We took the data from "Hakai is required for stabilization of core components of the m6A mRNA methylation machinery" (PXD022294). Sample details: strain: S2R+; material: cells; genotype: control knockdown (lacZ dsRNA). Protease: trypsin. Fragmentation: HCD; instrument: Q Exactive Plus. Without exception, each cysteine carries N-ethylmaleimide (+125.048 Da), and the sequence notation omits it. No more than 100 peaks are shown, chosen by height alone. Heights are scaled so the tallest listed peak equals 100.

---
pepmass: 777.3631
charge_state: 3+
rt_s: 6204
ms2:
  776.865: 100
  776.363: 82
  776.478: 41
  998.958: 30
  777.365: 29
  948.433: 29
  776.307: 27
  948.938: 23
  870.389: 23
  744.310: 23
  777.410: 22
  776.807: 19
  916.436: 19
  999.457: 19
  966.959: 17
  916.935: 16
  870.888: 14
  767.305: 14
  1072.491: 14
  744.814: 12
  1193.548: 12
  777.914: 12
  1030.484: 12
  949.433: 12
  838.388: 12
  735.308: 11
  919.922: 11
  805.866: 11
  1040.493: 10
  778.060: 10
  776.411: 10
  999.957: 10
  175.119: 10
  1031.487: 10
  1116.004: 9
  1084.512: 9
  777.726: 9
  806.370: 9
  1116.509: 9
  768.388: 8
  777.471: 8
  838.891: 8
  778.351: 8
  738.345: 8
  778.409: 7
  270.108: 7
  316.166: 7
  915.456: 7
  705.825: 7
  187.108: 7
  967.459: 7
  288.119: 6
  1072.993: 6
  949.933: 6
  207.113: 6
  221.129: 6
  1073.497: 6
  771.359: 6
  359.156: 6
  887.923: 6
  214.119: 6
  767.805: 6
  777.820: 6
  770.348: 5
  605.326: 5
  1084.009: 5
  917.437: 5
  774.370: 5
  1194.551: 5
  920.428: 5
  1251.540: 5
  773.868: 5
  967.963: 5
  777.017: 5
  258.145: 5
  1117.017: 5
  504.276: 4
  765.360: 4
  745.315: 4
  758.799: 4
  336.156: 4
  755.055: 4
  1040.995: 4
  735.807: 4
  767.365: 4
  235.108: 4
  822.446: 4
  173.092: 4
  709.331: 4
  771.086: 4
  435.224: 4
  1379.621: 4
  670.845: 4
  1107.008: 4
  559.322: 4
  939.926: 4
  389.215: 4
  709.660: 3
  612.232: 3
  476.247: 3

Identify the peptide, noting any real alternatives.
VSFTGVEAEM(+15.99)REM(+15.99)NQLSGGQK
Confidence: 99%
Lower-ranked matches: none

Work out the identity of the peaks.
  187.108 b2+
  258.145 y2-NH3+
  316.166 b3-H2O+
  336.156 internal SFT
  389.215 y4+
  435.224 b4+
  476.247 y5+
  705.825 y12++
  738.345 y13-CH4SO++
  770.348 y13++
  771.359 precursor-H2O+++
  773.868 y14-CH4SO++
  774.370 y14-CH4SO++ iso1
  777.365 precursor+++
  805.866 y14++
  806.370 y14++ iso1
  838.388 y15-CH4SO++
  838.891 y15-CH4SO++ iso1
  870.389 y15++
  870.888 y15++ iso1
  887.923 y16-CH4SO++
  916.436 y17-CH4SO++
  916.935 y17-CH4SO++ iso1
  917.437 y17-CH4SO++ iso2
  919.922 y16++
  920.428 y16++ iso1
  939.926 y17-NH3++
  948.433 y17++
  948.938 y17++ iso1
  949.433 y17++ iso2
  949.933 y17++ iso3
  966.959 y18-CH4SO++
  967.459 y18-CH4SO++ iso1
  967.963 y18-CH4SO++ iso2
  998.958 y18++
  999.457 y18++ iso1
  999.957 y18++ iso2
  1040.493 y19-CH4SO++
  1040.995 y19-CH4SO++ iso1
  1072.491 y19++
  1072.993 y19++ iso1
  1073.497 y19++ iso2
  1084.009 y20-CH4SO++
  1084.512 y20-CH4SO++ iso1
  1107.008 y20-H2O++
  1116.004 y20++
  1116.509 y20++ iso1
  1117.017 y20++ iso2

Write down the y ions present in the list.
y4, y5, y12, y13, y14, y15, y16, y17, y18, y19 and y20.

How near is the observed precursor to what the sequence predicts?
Theoretical m/z 777.3632; mass error -0.2 ppm.

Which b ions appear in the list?
b2 and b4.

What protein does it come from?
Structural maintenance of chromosomes protein (SMC3, Q24098), residues 1114 to 1134 (other genes whose proteins hold it: 2).